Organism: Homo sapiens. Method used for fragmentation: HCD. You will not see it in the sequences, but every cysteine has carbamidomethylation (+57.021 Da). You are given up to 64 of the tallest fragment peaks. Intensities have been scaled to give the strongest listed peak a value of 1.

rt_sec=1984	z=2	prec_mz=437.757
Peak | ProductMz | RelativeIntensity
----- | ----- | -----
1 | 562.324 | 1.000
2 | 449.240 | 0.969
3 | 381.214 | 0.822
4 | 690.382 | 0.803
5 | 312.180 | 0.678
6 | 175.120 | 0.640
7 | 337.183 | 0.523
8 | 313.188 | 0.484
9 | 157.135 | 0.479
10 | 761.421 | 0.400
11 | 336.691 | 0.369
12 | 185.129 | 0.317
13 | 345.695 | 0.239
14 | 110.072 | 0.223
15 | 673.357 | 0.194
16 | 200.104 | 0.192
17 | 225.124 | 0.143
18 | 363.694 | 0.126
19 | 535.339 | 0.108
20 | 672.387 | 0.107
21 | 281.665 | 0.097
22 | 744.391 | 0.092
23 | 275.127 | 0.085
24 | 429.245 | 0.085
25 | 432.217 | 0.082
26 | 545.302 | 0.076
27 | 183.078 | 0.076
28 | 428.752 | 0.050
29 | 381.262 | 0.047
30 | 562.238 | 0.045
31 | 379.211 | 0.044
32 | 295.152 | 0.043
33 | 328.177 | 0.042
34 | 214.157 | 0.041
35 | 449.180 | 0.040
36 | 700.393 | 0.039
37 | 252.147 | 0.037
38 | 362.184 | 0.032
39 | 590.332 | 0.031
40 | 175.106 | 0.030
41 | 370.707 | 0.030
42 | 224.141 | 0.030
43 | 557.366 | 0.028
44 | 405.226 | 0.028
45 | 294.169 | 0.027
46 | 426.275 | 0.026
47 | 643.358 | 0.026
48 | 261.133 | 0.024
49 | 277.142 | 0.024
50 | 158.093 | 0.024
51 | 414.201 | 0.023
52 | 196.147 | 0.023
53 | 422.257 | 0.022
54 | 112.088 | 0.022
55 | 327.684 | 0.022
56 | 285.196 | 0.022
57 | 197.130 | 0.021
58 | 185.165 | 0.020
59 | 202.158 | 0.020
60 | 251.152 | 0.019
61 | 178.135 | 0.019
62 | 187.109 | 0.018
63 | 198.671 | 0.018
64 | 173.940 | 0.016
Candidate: LAQLHHR
Estimated confidence: 99%
Alternatives: none
Mods: none | Elemental formula: C38H63N15O9 | Calculated monoisotopic mass: 873.4933 Da | Share of listed intensity explained: 84% | Protein: IQ domain-containing protein F3 (IQCF3, P0C7M6) | Measured neutral mass: 873.499 Da
Labelled peaks: {"y1": 175.120, "y2": 312.180, "y3": 449.240, "y4": 562.324, "y4 2+": 281.665, "y5": 690.382, "y5 2+": 345.695, "y6": 761.421, "y6 2+": 381.214, "b2": 185.129, "b3": 313.188, "b4": 426.275, "b6": 700.393, "y1-NH3": 158.093, "y2-H2O": 294.169, "y2-NH3": 295.152, "y3-NH3": 432.217, "y4-NH3": 545.302, "y5-NH3": 673.357, "y5-NH3 2+": 337.183, "y6-NH3": 744.391, "a2": 157.135, "a3": 285.196, "p-H2O 2+": 428.752, "p-NH3 2+": 429.245, "int AQ": 200.104, "int LH": 251.152, "int HH": 275.127, "int QLH": 379.211, "imm H": 110.072, "imm R-NH3": 112.088}